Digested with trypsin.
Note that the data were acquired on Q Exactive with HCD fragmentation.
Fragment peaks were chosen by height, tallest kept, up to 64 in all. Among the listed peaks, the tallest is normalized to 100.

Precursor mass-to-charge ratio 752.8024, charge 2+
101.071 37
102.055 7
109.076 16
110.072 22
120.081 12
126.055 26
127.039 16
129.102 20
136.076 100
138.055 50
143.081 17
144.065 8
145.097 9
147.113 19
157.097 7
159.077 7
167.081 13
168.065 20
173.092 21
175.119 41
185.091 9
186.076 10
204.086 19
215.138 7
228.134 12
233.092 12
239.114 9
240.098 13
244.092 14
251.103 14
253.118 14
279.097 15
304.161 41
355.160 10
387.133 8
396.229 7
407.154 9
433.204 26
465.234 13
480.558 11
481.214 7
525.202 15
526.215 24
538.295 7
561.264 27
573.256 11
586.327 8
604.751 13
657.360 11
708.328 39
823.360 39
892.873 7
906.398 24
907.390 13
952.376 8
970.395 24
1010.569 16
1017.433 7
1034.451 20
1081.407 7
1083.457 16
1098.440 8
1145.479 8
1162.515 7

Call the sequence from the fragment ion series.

The precursor at m/z 752.8024 with charge 2+ has a neutral mass of 1503.590 Da.

y series from the C-terminal end, starting value H2O + H+ (19.018):
y1 175.119: +156.101 = R
y2 304.161: +129.042 = E
y3 433.204: +129.043 = E
y4 561.264: +128.060 = Q
y5 708.328: +147.064 = F
y6 823.360: +115.032 = D
y7 970.395: +147.035 = M(+15.99)
y8 1098.440: +128.045 = Q
The whole peptide (MH+) lies 406.16 above the last y ion, matching residues not identified by this step

The b-ion series, read from the N-terminus, with a start of 1.007 (one proton):
b2 279.097: +278.090 = tentatively D + Y, or F + M, or M + M(+15.99), order unknown
b3 407.154: +128.057 = Q

Partial sequence: <gap 278.090>QQM[Oxidation]DFQEER.

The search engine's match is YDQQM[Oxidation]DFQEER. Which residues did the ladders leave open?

278.090 = YD (calculated 278.090)
The peptide's calculated mass is 1503.594 Da.

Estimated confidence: confident
Interpreted peaks:
imm. Y 136.08
y2 304.16
y1 175.12
y6 823.36
y5 708.33
imm. Q 101.07
y4 561.26
y3 433.20
y7-CH4SO 906.40
y7 970.40
y8-CH4SO 1034.45
b2 279.10
a2 251.10
y9-H2O++ 604.75
imm. F 120.08
b3 407.15
y8 1098.44
y7-H2O 952.38
y9-CH4SO 1162.52
y8-NH3 1081.41
imm. E 102.06